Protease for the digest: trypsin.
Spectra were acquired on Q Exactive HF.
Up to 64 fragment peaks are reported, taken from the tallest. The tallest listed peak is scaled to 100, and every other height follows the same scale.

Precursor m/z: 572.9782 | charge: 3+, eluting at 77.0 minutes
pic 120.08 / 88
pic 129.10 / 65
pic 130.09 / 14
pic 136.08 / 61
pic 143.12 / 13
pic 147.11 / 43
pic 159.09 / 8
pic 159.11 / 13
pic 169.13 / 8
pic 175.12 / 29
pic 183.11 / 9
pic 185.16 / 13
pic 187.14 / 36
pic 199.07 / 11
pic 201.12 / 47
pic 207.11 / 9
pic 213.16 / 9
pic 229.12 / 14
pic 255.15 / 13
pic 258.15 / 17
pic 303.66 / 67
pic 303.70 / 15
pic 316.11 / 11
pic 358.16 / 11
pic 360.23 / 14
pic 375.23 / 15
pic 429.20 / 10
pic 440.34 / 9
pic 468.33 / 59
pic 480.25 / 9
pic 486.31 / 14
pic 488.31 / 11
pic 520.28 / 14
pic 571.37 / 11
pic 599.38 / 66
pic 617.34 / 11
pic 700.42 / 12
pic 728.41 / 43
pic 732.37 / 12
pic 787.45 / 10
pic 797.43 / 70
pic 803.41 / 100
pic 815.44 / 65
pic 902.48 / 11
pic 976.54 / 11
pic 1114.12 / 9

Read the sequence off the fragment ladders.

The precursor at m/z 572.9782, charge 3+, has a neutral mass of 1715.913 Da.

y series from the C-terminal end, starting value H2O + H+ (19.018):
y1 147.11: +128.09 = K
y3 375.23: +228.12 = possibly D + L/I, or E + V (order not shown)
y4 488.31: +113.08 = L/I
y5 617.34: +129.03 = E
y6 732.37: +115.03 = D
y7 803.41: +71.04 = A
y8 902.48: +99.07 = V
From: last y ion; to: whole peptide (MH+); difference: 814.44 = residues left unassigned

Start at 1.007 (a proton) and follow the b series from the N-terminus:
b(n) 468.33: +467.32 = residues left unassigned
b(n) 599.38: +131.05 = M
b(n) 728.41: +129.03 = E
b(n) 815.44: +87.03 = S

Sequence with mass gaps: [467.32]MESVADEL[228.12]K. I and L are not distinguished.

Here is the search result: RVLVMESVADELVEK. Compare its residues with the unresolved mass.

Gap 467.32 -> RVLV (467.322)
Gap 228.12 -> VE (228.111)
Whole peptide: calculated 1715.913 Da, measured 1715.913.

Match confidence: secure
What each peak is: b2-NH3^2 at 120.08, y1-H2O at 129.10, y1-NH3 at 130.09, y1 at 147.11, int VL-CO at 185.16, int VE-CO at 201.12, int VL at 213.16, int VE at 229.12, y2-H2O at 258.15, int ADE at 316.11, int DEL at 358.16, y3 at 375.23, int ADEL at 429.20, b4 at 468.33, y4 at 488.31, a5 at 571.37, b5 at 599.38, y5 at 617.34, a6 at 700.42, b6 at 728.41, y6 at 732.37, a7 at 787.45, b7-H2O at 797.43, y7 at 803.41, b7 at 815.44, y8 at 902.48